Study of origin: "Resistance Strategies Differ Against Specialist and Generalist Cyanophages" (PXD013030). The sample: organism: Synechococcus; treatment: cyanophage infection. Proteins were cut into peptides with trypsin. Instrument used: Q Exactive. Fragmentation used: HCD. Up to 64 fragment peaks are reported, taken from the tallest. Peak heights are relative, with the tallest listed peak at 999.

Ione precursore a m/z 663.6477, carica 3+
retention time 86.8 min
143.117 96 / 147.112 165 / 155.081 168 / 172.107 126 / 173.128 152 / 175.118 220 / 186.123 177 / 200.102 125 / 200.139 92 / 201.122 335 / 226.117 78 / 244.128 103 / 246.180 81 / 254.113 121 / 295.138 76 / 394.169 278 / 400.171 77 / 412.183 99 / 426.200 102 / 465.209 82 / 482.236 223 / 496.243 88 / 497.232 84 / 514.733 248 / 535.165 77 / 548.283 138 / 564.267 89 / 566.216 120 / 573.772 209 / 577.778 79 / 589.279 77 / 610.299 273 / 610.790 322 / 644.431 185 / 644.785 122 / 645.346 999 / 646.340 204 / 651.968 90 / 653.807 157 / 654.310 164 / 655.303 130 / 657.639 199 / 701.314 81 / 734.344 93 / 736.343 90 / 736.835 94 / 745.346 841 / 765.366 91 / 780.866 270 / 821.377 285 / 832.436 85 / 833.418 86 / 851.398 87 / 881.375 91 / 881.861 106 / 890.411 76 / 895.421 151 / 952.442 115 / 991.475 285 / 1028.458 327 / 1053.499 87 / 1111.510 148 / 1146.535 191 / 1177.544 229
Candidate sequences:
* QAAGTAPSQGEGLSADHYTK: 90%
Mods: none
Theoretical neutral mass: 1987.9235 Da
Explained intensity: 36%
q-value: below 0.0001
Observed mass: 1987.921 Da
Fragment annotation: y1 (147.112); a2 (172.107); b2 (200.102); b3-NH3 (254.113); b5-NH3 (412.183); b6-H2O (482.236); y9++ (496.243); y4 (548.283); y11++ (589.279); y12-NH3++ (644.785); parent-H2O+++ (657.639); y6 (734.344); y14-H2O++ (736.343); y14-NH3++ (736.835); y14++ (745.346); y15++ (780.866); y7 (821.377); b10-H2O (851.398); y18++ (895.421); y9 (991.475); y11 (1177.544)